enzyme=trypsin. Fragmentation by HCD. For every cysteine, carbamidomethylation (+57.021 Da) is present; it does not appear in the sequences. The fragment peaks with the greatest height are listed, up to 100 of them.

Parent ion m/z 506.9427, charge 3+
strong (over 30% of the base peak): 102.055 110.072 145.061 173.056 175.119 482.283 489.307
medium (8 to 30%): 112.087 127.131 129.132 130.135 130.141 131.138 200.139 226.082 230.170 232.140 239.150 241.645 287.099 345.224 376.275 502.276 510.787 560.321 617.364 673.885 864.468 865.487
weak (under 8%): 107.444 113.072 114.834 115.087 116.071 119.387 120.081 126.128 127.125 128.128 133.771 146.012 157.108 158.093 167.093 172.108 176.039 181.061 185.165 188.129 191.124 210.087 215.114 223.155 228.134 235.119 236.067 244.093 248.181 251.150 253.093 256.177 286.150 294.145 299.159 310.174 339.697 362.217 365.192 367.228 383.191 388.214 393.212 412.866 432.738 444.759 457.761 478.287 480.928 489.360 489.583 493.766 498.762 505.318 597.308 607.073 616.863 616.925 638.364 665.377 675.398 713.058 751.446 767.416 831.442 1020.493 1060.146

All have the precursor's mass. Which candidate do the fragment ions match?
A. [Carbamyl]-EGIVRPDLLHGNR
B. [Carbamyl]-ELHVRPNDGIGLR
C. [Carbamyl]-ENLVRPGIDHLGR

The answer is C. b and y ions that find a matching peak: 3 for A, 5 for B and 16 for C.

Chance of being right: 99%
Fragment matches: imm. H = 110.072 | imm. E = 102.055 | b1 = 173.056 | y4 = 482.283 | a1 = 145.061 | y1 = 175.119 | y8 = 864.468 | y10++ = 560.321 | y3 = 345.224 | y12++ = 673.885 | y2 = 232.140 | b2 = 287.099 | NL-CO internal = 200.139 | y9++ = 510.787 | y11++ iso1 = 617.364 | y9-NH3++ = 502.276 | imm. R-NH3 = 112.087 | y4++ = 241.645 | y12-NH3++ = 665.377 | y7 = 767.416 | y11++ = 616.863 | y1-NH3 = 158.093 | y5++ = 299.159 | HL internal = 251.150 | y5 = 597.308 | y8++ = 432.738 | PGID internal = 383.191 | y1-H2O = 157.108 | DH internal = 253.093 | HL-CO internal = 223.155 | VR internal = 256.177 | y2-NH3 = 215.114 | NL internal = 228.134